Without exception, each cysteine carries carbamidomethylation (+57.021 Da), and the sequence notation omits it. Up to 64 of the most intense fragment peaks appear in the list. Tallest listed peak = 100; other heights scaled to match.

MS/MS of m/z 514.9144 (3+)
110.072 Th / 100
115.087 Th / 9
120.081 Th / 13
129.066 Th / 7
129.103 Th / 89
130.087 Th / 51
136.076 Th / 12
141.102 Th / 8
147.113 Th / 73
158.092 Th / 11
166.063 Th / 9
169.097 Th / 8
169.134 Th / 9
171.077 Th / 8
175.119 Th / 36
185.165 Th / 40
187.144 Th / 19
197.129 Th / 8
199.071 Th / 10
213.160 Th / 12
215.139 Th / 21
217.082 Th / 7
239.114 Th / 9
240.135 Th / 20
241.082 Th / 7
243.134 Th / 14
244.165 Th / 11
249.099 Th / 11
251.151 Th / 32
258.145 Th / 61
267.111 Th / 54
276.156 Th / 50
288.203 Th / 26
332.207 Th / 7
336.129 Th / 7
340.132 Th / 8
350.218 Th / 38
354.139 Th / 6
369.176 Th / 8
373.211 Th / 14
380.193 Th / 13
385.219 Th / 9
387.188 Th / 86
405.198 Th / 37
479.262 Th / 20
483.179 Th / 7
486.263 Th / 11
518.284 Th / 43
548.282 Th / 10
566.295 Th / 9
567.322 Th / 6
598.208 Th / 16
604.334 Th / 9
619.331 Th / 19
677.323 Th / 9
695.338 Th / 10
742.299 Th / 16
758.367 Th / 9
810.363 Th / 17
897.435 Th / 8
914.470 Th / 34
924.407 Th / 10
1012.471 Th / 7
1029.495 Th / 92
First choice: VLHESEDNTIEEK, probability 99%
Theoretical neutral mass: 1541.7209 Da | Bonds covered: 11 of 12 | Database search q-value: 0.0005 | Precursor neutral mass: 1541.721 Da
Fragment annotation:
110.072 Th / 100 imm(H)
115.087 Th / 9 n/a
120.081 Th / 13 n/a
129.066 Th / 7 n/a
129.103 Th / 89 y1-H2O
130.087 Th / 51 y1-NH3
136.076 Th / 12 n/a
141.102 Th / 8 n/a
147.113 Th / 73 y1
158.092 Th / 11 n/a
166.063 Th / 9 n/a
169.097 Th / 8 n/a
169.134 Th / 9 n/a
171.077 Th / 8 n/a
175.119 Th / 36 n/a
185.165 Th / 40 a2
187.144 Th / 19 internal TI-CO
197.129 Th / 8 internal TI-H2O
199.071 Th / 10 internal ES-H2O
213.160 Th / 12 b2
215.139 Th / 21 internal TI
217.082 Th / 7 internal ES
239.114 Th / 9 internal HE-CO
240.135 Th / 20 b4++
241.082 Th / 7 n/a
243.134 Th / 14 internal IE
244.165 Th / 11 n/a
249.099 Th / 11 internal HE-H2O
251.151 Th / 32 internal LH
258.145 Th / 61 y2-H2O
267.111 Th / 54 internal HE
276.156 Th / 50 y2
288.203 Th / 26 n/a
332.207 Th / 7 b3-H2O
336.129 Th / 7 internal HES-H2O
340.132 Th / 8 n/a
350.218 Th / 38 b3
354.139 Th / 6 internal HES
369.176 Th / 8 n/a
373.211 Th / 14 n/a
380.193 Th / 13 internal LHE
385.219 Th / 9 n/a
387.188 Th / 86 y3-H2O
405.198 Th / 37 y3
479.262 Th / 20 b4
483.179 Th / 7 n/a
486.263 Th / 11 n/a
518.284 Th / 43 y4
548.282 Th / 10 b5-H2O
566.295 Th / 9 b5
567.322 Th / 6 n/a
598.208 Th / 16 n/a
604.334 Th / 9 n/a
619.331 Th / 19 y5
677.323 Th / 9 b6-H2O
695.338 Th / 10 b6
742.299 Th / 16 n/a
758.367 Th / 9 n/a
810.363 Th / 17 b7
897.435 Th / 8 n/a
914.470 Th / 34 n/a
924.407 Th / 10 b8
1012.471 Th / 7 n/a
1029.495 Th / 92 n/a

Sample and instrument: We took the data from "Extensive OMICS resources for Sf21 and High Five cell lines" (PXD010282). The study covers Spodoptera frugiperda and Trichoplusia ni. Sample conditions: strain: Sf21; material: cells; extract: tryptic peptides, high pH reversed-phase prefractionated; method: MaxQuant Andromeda peak list, HCD FTMS. Protein cleavage by trypsin. Processing: isotope clusters collapsed and converted to charge 1; other peaks left as measured.